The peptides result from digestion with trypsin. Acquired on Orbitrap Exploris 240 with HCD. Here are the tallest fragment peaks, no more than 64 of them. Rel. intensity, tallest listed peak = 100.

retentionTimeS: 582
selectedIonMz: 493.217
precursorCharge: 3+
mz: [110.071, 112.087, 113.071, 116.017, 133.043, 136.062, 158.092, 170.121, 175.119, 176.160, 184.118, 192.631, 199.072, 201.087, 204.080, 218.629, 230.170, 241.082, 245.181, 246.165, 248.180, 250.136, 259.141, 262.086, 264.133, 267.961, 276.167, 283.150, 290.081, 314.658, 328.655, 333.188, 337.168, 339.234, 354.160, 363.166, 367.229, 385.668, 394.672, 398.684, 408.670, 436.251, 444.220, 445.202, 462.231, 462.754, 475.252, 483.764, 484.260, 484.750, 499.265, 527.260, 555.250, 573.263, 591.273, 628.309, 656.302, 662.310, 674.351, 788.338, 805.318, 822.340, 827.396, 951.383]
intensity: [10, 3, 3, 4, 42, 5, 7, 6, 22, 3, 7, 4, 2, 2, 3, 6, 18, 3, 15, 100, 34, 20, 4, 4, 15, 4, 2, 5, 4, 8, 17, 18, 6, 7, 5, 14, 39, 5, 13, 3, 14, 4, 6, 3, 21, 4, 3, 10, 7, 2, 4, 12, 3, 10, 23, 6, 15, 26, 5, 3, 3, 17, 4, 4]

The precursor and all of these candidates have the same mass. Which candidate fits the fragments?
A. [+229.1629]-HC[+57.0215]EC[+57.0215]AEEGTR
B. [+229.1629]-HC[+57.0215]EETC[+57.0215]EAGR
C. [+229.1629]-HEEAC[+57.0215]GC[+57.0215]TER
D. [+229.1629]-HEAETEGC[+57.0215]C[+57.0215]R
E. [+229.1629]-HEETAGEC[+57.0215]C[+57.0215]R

Answer: A
How many b and y ions does each candidate match? 15 for A, 9 for B, 3 for C, 3 for D and 3 for E.

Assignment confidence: 99%
Peak annotations: 175.119 [y1+], 276.167 [y2+], 333.188 [y3+], 462.231 [y4+], 591.273 [y5+], 662.310 [y6+], 822.340 [y7+], 951.383 [y8+], 367.229 [b1+], 184.118 [b1++], 527.260 [b2+], 264.133 [b2++], 656.302 [b3+], 328.655 [b3++], 408.670 [b4++], 158.092 [y1-NH3+], 259.141 [y2-NH3+], 444.220 [y4-H2O+], 445.202 [y4-NH3+], 573.263 [y5-H2O+], 805.318 [y7-NH3+], 339.234 [a1+], 499.265 [a2+], 628.309 [a3+], 201.087 [int AE], 262.086 [int C[+57.0215]E-CO], 290.081 [int C[+57.0215]E], 110.071 [Imm-H], 112.087 [Imm-R-NH3], 133.043 [Imm-C(cam)], 230.170 [cleaved tag]